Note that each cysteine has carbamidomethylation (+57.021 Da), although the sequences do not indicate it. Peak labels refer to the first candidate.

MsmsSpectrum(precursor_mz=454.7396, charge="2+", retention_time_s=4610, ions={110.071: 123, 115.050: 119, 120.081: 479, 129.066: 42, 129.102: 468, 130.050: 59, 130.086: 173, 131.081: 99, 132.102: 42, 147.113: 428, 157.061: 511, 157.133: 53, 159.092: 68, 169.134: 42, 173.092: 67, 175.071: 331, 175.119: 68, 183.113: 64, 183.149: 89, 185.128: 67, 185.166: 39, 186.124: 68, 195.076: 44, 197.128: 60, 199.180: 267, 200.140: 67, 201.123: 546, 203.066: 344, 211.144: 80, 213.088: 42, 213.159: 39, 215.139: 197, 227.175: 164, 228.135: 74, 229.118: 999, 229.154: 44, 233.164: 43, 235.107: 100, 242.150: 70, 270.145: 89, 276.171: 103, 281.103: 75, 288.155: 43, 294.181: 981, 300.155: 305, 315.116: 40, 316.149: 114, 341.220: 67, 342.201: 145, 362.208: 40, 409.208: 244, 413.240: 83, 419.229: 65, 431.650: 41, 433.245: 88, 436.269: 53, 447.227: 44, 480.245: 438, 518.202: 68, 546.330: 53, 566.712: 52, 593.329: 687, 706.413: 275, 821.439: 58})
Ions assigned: internal DI = 229.118, y2 = 294.181, y5 = 593.329, internal DI-CO = 201.123, Imm-F = 120.081, y1-H2O = 129.102, y4 = 480.245, y1 = 147.113, b2 = 203.066, a2 = 175.071, internal LAD = 300.155, y6 = 706.413, internal IL-CO = 199.180, y3 = 409.208, y1-NH3 = 130.086, internal IL = 227.175, internal DIL = 342.201, b3 = 316.149, y2-H2O = 276.171, internal DILA = 413.240, internal LA = 185.128, y7 = 821.439, internal LA-CO = 157.133, internal LADF = 447.227, a3 = 288.155
Likeliest peptide: SDILADFK
Assignment confidence: very strong, 99%
Modifications: none; Calculated mass: 907.4651 Da; Error: -0.5 ppm; Share of listed intensity explained: 72%; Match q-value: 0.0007; From protein: 4-aminobutyrate aminotransferase, mitochondrial (ABAT, Q9BGI0); Neutral mass: 907.465 Da; Termini: one end was not made by the enzyme; Order not shown by the fragments: none

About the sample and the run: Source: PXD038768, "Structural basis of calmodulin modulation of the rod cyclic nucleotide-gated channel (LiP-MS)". The sample was prepared from Bos taurus. Experimental condition: material: rod outer segment membranes. enzyme=trypsin. Instrument and fragmentation method: Orbitrap Exploris 480, HCD.